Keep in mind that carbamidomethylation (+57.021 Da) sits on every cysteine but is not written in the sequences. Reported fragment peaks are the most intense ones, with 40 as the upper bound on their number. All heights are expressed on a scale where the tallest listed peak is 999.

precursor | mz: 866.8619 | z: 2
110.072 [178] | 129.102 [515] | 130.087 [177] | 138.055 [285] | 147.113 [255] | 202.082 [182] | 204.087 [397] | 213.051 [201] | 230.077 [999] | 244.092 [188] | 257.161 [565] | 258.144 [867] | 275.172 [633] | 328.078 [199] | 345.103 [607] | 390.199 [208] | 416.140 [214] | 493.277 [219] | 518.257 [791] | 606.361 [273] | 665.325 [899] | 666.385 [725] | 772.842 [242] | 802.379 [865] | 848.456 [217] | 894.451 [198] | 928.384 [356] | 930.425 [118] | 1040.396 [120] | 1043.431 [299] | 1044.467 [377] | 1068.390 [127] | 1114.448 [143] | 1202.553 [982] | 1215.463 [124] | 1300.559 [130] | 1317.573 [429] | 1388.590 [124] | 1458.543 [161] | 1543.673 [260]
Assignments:
- H immonium, 110.072
- y1-H2O, 129.102
- y1-NH3, 130.087
- y1, 147.113
- a2, 202.082
- b2-NH3, 213.051
- b2, 230.077
- internal DQ, 244.092
- y2-H2O, 257.161
- y2-NH3, 258.144
- y2, 275.172
- b3-NH3, 328.078
- b3, 345.103
- y3, 390.199
- b4, 416.140
- y5, 518.257
- y6, 665.325
- y7, 802.379
- y8, 930.425
- a10, 1040.396
- y9, 1044.467
- b10, 1068.390
- y11, 1202.553
- b11, 1215.463
- y12-NH3, 1300.559
- y12, 1317.573
- b14, 1458.543
Interpretation: NDDADGTNQHFGADQK
Match confidence: 99%
Molecular formula: C69H101N23O30
Theoretical neutral mass: 1731.7085 Da
Backbone bonds with an ion: 12 of 15
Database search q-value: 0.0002
Species: Apis mellifera
Measured neutral mass: 1731.709 Da
Order not fixed by the main ion series: N1-D2, G6-T7, G12-A13

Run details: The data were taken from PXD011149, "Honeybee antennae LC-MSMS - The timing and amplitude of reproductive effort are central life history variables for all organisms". Material from Apis mellifera was analysed. Digestion was done with trypsin. Which instrument? Q Exactive.